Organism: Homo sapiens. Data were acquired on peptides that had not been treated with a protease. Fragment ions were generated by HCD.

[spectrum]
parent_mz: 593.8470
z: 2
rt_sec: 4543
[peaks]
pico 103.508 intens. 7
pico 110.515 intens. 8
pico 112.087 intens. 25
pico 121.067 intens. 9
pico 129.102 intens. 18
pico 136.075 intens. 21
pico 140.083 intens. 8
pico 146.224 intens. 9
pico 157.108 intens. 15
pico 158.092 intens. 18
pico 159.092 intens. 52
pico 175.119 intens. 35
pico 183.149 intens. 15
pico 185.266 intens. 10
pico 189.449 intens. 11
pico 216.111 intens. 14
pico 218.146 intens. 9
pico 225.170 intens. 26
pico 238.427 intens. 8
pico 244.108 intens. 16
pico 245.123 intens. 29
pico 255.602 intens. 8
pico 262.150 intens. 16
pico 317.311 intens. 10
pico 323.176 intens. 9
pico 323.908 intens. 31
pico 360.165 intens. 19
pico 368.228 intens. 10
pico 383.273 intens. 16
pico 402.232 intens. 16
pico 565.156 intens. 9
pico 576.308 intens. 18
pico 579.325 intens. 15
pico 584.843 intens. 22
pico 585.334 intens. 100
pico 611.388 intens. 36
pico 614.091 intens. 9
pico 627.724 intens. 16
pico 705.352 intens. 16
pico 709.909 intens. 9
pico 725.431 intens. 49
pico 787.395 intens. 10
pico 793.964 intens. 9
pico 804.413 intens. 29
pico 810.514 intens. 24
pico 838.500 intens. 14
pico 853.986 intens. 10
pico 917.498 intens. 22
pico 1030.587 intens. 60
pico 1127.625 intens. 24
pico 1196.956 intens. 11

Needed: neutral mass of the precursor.
1185.679 Da = 2 × (m/z − 1.00728).

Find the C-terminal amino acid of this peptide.
That is arginine (R).

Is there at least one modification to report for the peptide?
Nope.

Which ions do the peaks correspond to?
175.119 y1+ +R, 262.150 y2+ +S, 576.308 y5+ +NLS, 705.352 y6+ +E, 804.413 y7+ +V, 917.498 y8+ +I, 1030.587 y9+ +L, 383.273 b3+ +RLI, 611.388 b5+ +VE, 725.431 b6+ +N, 838.500 b7+ +L, 157.108 y1-H2O+, 158.092 y1-NH3+, 245.123 y2-NH3+, 787.395 y7-NH3+, 810.514 a7+, 584.843 p-H2O++, 585.334 p-NH3++, 112.087 immonium R-NH3

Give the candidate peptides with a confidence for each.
{"RLIVENLSSR": "high, 99%"}

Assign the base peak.
The ion at m/z 585.334 is p-NH3++, corresponding to the whole peptide after loss of ammonia.

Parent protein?
Serine/arginine-rich splicing factor 4 (SRSF4, Q08170), residues 105 to 114; number of other genes with the same peptide: 2.